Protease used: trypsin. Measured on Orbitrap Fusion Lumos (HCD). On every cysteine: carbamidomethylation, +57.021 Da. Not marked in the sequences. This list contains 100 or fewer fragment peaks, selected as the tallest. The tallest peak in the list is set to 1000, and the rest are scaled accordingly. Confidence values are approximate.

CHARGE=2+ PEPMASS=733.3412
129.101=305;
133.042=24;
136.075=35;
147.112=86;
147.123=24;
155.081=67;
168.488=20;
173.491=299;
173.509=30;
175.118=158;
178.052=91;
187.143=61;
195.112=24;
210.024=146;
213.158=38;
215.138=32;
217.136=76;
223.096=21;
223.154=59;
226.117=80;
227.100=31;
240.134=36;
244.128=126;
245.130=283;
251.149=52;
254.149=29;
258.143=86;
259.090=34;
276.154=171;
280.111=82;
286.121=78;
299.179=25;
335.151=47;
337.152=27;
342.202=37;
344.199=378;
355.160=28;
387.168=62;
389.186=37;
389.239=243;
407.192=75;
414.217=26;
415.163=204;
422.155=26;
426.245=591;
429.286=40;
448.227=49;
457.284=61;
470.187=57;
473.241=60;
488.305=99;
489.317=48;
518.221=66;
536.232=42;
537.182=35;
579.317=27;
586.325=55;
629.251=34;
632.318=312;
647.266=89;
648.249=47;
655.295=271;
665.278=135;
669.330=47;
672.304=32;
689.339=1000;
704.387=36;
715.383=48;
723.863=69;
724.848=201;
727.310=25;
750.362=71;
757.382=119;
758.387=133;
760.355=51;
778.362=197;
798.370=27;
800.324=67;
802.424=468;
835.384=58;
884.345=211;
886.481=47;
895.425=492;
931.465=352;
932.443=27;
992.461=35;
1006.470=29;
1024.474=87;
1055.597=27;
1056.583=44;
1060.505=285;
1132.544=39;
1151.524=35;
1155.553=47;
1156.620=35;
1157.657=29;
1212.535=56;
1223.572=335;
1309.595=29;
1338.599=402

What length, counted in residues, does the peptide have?
Peptide length = 14 residues.

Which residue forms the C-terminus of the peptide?
Arginine, written R.

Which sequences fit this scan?
GVPGMEPEQDPGPR
How sure: high

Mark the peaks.
175.118 is y1 | 426.245 is y4 | 669.330 is y6 | 798.370 is y7 | 895.425 is y8 | 1024.474 is y9 | 1212.535 is y11 | 1309.595 is y12 | 655.295 is y12^2+ | 254.149 is b3 | 1006.470 is y9-H2O | 129.101 is a2
Another precursor seems to contribute: KDYEEIGPSICR [z=2] - 244.128 is b2 | 335.151 is y2 | 407.192 is b3 | 536.232 is b4 | 632.318 is y5 | 665.278 is b5 | 689.339 is y6 | 778.362 is b6 | 802.424 is y7 | 835.384 is b7 | 931.465 is y8 | 1060.505 is y9 | 1132.544 is b10 | 1223.572 is y10 | 1338.599 is y11